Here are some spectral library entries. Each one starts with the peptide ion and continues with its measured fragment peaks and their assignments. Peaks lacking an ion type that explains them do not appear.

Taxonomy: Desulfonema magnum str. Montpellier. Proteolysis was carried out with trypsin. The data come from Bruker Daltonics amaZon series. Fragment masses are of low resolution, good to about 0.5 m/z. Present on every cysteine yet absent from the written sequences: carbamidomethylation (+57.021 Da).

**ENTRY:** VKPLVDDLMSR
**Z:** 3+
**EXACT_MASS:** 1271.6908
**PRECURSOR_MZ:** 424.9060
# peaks
767.6=30.7 = b7
736.5=4.6 = y6
621.4=5.0 = y5
549.8=5.1 = b10^2
537.5=16.6 = b5
523.3=35.6 = y9^2
506.3=63.7 = y4
440.7=27.4 = b8^2
421.2=22.1 = b4-17
419.1=74.6 = precursor-18^3
393.2=100.0 = y3
368.6=25.9 = y6^2
311.1=3.4 = y5^2
262.2=28.7 = y2
228.0=14.0 = b2
$$$$
Est. probability: 99%

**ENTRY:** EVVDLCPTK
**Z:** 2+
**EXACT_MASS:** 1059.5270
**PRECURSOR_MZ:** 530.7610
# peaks
896.6=9.7 = b8-18
832.5=55.1 = y7
733.4=34.4 = y6
715.5=2.0 = y6-18
698.3=14.2 = b6-18
618.4=16.6 = y5
556.3=8.4 = b5
538.3=30.8 = b5-18
521.8=62.5 = precursor-18^2
505.3=100.0 = y4
425.1=26.3 = b4-18
345.2=35.1 = y3
310.1=9.4 = b3-18
147.1=9.6 = y1
$$$$
Est. probability: 99%

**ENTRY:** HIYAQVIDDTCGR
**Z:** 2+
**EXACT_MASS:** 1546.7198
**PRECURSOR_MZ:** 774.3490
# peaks
1410.8=9.4 = y12
1297.8=100.0 = y11
1156.6=5.0 = b10
1134.6=36.1 = y10
1063.5=6.2 = y9
1056.8=6.3 = b9 13C
1055.8=17.1 = b9
940.5=33.1 = b8
935.5=13.4 = y8
836.4=63.4 = y7
825.5=24.6 = b7
765.2=66.2 = precursor-18^2
723.4=42.5 = y6
712.5=21.3 = b6
613.5=21.5 = b5
608.2=58.4 = y5
591.3=15.4 = y5-17
493.3=32.4 = y4
485.2=7.0 = b4
459.4=21.9 = y8-18^2
392.2=9.8 = y3
$$$$
Est. probability: 99%